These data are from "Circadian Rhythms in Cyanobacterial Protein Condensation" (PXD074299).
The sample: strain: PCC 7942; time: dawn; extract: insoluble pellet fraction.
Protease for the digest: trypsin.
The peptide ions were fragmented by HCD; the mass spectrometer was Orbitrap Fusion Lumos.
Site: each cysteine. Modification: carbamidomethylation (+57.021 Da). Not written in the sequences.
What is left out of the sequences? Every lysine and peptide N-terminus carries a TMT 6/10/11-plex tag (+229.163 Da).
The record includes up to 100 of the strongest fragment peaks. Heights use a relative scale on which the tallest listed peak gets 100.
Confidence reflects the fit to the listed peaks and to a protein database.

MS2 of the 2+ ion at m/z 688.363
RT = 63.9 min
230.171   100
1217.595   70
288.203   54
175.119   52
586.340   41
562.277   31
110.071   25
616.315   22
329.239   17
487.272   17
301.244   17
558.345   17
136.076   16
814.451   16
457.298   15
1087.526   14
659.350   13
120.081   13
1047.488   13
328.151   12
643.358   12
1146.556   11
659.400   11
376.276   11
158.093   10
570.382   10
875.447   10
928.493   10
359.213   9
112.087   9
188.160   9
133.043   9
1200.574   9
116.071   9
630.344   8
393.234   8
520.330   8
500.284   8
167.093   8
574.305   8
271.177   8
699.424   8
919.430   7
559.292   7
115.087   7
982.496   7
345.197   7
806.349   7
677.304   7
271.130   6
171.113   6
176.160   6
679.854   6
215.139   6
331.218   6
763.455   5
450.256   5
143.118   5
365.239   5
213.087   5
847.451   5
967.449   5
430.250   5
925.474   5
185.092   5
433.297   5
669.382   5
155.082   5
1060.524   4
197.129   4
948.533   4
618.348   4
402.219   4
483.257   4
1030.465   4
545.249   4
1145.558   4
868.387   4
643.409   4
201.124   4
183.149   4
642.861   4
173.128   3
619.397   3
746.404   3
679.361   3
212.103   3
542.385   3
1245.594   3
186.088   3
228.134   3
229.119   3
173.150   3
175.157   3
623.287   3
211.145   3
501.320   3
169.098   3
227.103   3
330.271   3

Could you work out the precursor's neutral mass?
The calculation (m/z − 1.00728) × 2 returns 1374.711 Da.

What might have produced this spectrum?
1) VQIEDNCLR 0.99

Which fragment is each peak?
112.09 (R-NH3 immonium), 133.04 (C(cam) immonium), 158.09 (y1-NH3+), 175.12 (y1+), 230.17 (cleaved tag), 271.18 (y2-NH3+), 288.20 (y2+), 301.24 (a1+), 329.24 (b1+), 457.30 (b2+), 542.39 (a3+), 545.25 (y4-NH3+), 562.28 (y4+), 570.38 (b3+), 677.30 (y5+), 679.36 (parent-H2O++), 679.85 (parent-NH3++), 699.42 (b4+), 806.35 (y6+), 814.45 (b5+), 919.43 (y7+), 928.49 (b6+), 1030.47 (y8-NH3+), 1047.49 (y8+)

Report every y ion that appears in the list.
y1, y2, y4, y5, y6, y7 and y8.

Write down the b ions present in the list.
b1, b2, b3, b4, b5 and b6.

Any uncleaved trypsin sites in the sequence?
No missed cleavages.